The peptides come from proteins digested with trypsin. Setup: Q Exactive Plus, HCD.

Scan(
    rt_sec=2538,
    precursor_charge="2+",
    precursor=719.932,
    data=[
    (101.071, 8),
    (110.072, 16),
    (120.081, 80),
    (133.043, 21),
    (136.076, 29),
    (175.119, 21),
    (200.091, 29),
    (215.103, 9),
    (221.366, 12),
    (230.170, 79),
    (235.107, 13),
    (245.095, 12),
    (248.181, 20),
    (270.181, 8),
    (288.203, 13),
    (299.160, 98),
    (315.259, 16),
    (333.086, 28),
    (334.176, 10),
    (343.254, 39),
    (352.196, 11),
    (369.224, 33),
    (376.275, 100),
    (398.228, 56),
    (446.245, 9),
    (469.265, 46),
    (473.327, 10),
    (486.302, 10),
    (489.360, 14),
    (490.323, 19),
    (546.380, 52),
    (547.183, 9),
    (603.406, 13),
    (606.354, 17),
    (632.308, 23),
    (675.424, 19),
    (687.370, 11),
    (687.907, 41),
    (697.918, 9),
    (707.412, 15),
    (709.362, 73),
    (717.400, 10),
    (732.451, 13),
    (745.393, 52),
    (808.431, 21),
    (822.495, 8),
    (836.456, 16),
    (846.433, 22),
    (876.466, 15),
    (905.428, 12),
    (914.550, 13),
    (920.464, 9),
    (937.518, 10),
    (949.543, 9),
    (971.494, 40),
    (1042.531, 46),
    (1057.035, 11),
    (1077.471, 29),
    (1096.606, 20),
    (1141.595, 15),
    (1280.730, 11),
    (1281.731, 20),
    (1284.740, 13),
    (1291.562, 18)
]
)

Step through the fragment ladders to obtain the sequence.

The precursor has m/z 719.932 and charge 2+, which gives a neutral mass of 1437.849 Da.

The y ladder begins at 19.018 (water plus a proton) and is read from the C-terminus:
y1 376.275: +357.257 = K(+229.16)
y ion 707.412: +331.137 = an unresolved gap
y ion 836.456: +129.044 = E
y ion 949.543: +113.087 = L/I
y ion 1096.606: +147.063 = F
Intact peptide (MH+) less the final y ion: 342.25 = L/I with the terminal +229.16

With a proton (1.007) as the starting point, the b ladder from the N-terminus reads:
b1 343.254: +342.247 = L/I with the terminal +229.16
b2 490.323: +147.069 = F
b3 603.406: +113.083 = L/I
b4 732.451: +129.045 = E

From these steps alone: (tmt)-LFLE[331.137]K(tmt). Any L could be I.

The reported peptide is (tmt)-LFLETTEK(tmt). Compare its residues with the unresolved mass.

TTE accounts for the 331.137 gap (calc. 331.138).
Whole peptide: calculated 1437.848 Da, measured 1437.849.

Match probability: 99%
Ion assignments:
mz,ion
376.28,y1
707.41,y4
836.46,y5
949.54,y6
1096.61,y7
343.25,b1
490.32,b2
603.41,b3
732.45,b4
315.26,a1
120.08,imm. F
230.17,cleaved tag